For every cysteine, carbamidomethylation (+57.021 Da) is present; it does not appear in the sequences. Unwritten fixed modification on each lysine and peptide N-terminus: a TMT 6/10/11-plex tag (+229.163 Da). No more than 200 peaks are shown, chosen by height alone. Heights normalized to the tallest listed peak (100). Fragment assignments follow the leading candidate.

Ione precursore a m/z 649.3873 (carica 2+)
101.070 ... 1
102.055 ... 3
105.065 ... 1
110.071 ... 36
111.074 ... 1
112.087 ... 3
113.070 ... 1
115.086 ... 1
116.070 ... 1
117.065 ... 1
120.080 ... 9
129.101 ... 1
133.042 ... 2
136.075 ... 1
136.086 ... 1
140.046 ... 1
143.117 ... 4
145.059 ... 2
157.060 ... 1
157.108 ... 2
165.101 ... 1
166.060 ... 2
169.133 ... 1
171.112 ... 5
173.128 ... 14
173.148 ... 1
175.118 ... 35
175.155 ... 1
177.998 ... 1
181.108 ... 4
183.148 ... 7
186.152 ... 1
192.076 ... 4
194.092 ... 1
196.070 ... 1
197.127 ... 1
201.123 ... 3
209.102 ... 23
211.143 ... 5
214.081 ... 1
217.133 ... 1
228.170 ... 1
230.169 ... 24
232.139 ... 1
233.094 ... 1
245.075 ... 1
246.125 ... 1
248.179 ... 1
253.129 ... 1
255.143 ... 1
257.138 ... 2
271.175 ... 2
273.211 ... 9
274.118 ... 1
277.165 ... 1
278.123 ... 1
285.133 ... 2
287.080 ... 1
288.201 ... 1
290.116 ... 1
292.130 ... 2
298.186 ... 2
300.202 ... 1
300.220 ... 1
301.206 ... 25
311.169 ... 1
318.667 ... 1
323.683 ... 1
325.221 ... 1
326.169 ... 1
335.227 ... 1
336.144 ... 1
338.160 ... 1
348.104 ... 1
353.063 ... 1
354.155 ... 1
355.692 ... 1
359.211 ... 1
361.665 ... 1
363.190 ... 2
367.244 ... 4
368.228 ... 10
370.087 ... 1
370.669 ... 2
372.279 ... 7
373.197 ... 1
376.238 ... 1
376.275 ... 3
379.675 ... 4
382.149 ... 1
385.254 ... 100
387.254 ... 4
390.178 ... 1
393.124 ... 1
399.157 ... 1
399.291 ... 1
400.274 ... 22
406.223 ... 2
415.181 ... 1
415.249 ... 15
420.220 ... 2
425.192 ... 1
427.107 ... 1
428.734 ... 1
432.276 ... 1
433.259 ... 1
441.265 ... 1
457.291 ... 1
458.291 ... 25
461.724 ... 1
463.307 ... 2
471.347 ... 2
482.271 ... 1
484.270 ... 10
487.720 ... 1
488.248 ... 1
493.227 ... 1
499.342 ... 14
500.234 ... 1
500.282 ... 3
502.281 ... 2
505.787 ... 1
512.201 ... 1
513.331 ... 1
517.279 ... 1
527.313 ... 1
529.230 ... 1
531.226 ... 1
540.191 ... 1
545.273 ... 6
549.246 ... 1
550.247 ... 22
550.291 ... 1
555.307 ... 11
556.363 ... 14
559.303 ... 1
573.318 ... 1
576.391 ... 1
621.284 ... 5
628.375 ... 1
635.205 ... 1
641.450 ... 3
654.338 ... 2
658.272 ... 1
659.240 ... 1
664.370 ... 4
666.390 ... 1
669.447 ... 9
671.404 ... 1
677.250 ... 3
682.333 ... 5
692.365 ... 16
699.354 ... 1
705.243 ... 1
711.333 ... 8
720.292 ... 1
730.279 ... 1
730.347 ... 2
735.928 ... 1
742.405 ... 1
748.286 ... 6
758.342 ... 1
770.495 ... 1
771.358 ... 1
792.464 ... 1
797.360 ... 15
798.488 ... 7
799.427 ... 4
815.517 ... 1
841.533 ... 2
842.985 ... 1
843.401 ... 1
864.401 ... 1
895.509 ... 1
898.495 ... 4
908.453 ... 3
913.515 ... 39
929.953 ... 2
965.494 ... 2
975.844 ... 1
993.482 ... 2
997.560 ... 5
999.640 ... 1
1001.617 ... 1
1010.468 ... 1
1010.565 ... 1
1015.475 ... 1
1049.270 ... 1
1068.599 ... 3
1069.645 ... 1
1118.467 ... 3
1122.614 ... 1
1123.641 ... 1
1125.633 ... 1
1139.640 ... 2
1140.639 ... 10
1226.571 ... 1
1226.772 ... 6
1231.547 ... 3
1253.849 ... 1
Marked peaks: 175.12 [y1 +R]; 288.20 [y2 +I]; 385.25 [y3 +P]; 500.28 [y4 +D]; 742.41 [y6 +IE]; 799.43 [y7 +G]; 898.50 [y8 +V]; 997.56 [y9 +V]; 301.21 [b1 +A]; 400.27 [b2 +V]; 499.34 [b3 +V]; 556.36 [b4 +G]; 669.45 [b5 +I]; 798.49 [b6 +E]; 913.52 [b7 +D]; 1010.57 [b8 +P]; 1123.64 [b9 +I]; 157.11 [y1-18]; 271.18 [y2-17]; 367.24 [y3-18]; 368.23 [y3-17]; 482.27 [y4-18]; 363.19 [y6-17^2]; 895.51 [b7-18]; 273.21 [a1]; 372.28 [a2]; 471.35 [a3]; 641.45 [a5]; 770.50 [a6]; 143.12 [int GI-28]; 171.11 [int GI]; 183.15 [int PI-28]; 211.14 [int PI]; 245.08 [int ED]; 326.17 [int DPI]; 415.18 [int GIED]; 102.06 [imm E]; 112.09 [imm R-17]; 230.17 [intact tag]
Suggested sequence: AVVGIEDPIR
Confidence in the match: near certain, 99%
Other contenders: none found
Modifications: only the fixed ones
Calculated mass: 1296.7604 Da
Error: -0.3 ppm
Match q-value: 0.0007
Protein: Calcium-transporting ATPase (NEMVEDRAFT_v1g166010, A7S3H9)
Species: Nematostella vectensis
Cleavage: one end was not made by the enzyme
Order not fixed by the main ion series: none

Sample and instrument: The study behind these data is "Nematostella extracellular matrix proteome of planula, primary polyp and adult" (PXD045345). Sample organism: Nematostella vectensis. Recorded for this sample: material: decellularized mesoglea (extracellular matrix). The protease used was trypsin. Measurements were performed with Q Exactive as the instrument.